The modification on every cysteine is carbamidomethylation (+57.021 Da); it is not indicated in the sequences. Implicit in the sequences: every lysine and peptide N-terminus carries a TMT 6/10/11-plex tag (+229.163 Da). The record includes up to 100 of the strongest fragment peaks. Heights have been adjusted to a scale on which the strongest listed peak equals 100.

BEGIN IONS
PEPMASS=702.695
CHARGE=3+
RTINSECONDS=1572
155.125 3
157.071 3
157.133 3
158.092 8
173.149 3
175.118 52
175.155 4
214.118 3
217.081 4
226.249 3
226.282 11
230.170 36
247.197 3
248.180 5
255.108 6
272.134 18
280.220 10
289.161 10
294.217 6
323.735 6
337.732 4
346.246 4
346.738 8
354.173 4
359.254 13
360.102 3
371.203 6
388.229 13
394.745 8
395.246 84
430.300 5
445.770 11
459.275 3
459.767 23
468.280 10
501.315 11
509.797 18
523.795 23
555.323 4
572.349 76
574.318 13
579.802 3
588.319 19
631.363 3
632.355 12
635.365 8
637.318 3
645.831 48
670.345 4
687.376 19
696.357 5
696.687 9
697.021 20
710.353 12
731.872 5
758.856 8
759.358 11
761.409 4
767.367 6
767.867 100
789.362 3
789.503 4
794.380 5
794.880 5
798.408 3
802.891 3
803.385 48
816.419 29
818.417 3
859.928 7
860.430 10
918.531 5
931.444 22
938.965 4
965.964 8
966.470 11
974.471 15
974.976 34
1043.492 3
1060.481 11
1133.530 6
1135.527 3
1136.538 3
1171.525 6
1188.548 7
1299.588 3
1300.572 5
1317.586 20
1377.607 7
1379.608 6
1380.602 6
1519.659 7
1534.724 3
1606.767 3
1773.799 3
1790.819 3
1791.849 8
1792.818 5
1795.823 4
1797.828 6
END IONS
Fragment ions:
m/z 158.092: y(1)-NH3
m/z 175.118: y(1)
m/z 214.118: int(VN)
m/z 230.170: whole tag
m/z 272.134: y(2)-NH3
m/z 289.161: y(2)
m/z 294.217: b(1)++
m/z 337.732: b(2)++
m/z 360.102: int(DED)
m/z 371.203: y(3)-NH3
m/z 388.229: y(3)
m/z 395.246: b(3)++
m/z 459.767: b(4)++
m/z 501.315: y(4)
m/z 523.795: b(5)++
m/z 555.323: y(5)-NH3
m/z 572.349: y(5)
m/z 579.802: b(6)-NH3++
m/z 588.319: b(6)++
m/z 637.318: b(7)-NH3++
m/z 645.831: b(7)++
m/z 670.345: y(6)-NH3
m/z 687.376: y(6)
m/z 696.687: prec-H2O+++
m/z 697.021: prec-NH3+++
m/z 710.353: b(8)++
m/z 758.856: b(9)-H2O++
m/z 759.358: b(9)-NH3++
m/z 767.867: b(9)++
m/z 794.380: b(10)-H2O++
m/z 794.880: b(10)-H2O++ M+1
m/z 798.408: y(7)-H2O
m/z 803.385: b(10)++
m/z 816.419: y(7)
m/z 859.928: b(11)++
m/z 860.430: b(11)++ M+1
m/z 918.531: b(4)
m/z 931.444: y(8)
m/z 1060.481: y(9)
m/z 1171.525: y(10)-NH3
m/z 1188.548: y(10)
m/z 1299.588: y(11)-H2O
m/z 1300.572: y(11)-NH3
m/z 1317.586: y(11)
m/z 1519.659: y(13)
m/z 1534.724: b(9)
Putative peptide: KSDEQEDEDAIVNR (99%)
Modifications: only the fixed ones | Formula: C81[13C]8H146N22[15N]2O34 | Monoisotopic mass: 2105.0642 Da | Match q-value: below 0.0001 | Organism: Homo sapiens

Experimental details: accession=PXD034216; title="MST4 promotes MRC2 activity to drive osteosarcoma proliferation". The sample material stems from Homo sapiens. Recorded for this sample: strain: SaOS-2; material: osteosarcoma cells; tmt mix: MST4 overexpression and empty vector control, three replicates each. Peptides were generated by digestion with trypsin. Instrument = Orbitrap Fusion; fragmentation = HCD.